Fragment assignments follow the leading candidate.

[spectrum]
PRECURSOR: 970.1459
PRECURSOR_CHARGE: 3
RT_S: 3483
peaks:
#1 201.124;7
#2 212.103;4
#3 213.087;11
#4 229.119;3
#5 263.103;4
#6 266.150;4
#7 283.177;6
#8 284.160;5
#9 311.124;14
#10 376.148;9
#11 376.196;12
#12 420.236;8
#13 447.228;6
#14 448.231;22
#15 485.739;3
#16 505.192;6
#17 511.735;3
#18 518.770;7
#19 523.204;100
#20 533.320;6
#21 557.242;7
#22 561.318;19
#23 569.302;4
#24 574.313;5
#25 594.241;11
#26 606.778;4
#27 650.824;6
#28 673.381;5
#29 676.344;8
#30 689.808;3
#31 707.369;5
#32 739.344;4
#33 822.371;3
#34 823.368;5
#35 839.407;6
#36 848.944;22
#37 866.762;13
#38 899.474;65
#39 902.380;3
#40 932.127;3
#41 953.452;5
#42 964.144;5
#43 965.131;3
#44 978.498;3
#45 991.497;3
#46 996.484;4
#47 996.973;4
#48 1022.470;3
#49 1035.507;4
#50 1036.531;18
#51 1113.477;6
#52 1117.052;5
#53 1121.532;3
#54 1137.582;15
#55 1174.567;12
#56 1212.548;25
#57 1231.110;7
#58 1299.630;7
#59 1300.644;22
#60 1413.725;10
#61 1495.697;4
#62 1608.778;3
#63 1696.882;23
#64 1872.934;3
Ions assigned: 201.124 [int(ID-CO)], 212.103 [b3], 229.119 [int(ID)], 266.150 [int(VPS-H2O)], 284.160 [int(VPS)], 420.236 [a5], 448.231 [b5], 518.770 [y9 2+], 533.320 [a6], 557.242 [b10 2+], 561.318 [b6], 569.302 [y10 2+], 574.313 [y5], 606.778 [b11 2+], 650.824 [y11 2+], 673.381 [y6], 676.344 [b7], 689.808 [b13-H2O 2+], 707.369 [y12 2+], 739.344 [b14-H2O 2+], 839.407 [b8], 848.944 [y15 2+], 899.474 [y8], 932.127 [y24 3+], 953.452 [b9], 964.144 [parent-H2O 3+], 978.498 [y17 2+], 996.484 [b18-H2O 2+], 996.973 [b18-NH3 2+], 1035.507 [y18 2+], 1036.531 [y9], 1113.477 [b10], 1117.052 [y19 2+], 1137.582 [y10], 1174.567 [y20 2+], 1212.548 [b11], 1231.110 [y21 2+], 1299.630 [y22 2+], 1300.644 [y11], 1413.725 [y12], 1495.697 [b14], 1608.778 [b15], 1696.882 [y15]
Putative peptide: GGPVHIDYNC(+57.02)VPSVIYTHPEVGWVGR [99%]
Modified residues: carbamidomethylation on C10; Molecular formula: C132H194N36O37S; Error: +1.1 ppm; Bonds covered: 17 of 25; Source protein: Dihydrolipoyl dehydrogenase (PSYICH_LOCUS2886, A0A9P0G820); Location: 376-401; Observed mass: 2907.416 Da

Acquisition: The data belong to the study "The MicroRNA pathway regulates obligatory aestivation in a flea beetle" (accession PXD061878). Sample source (organism): Psylliodes chrysocephalus. Conditions of this sample: material: whole body, adult females (pool of 4). The peptides come from proteins digested with trypsin. The fragmentation method was HCD, and the measurements were made on Q Exactive.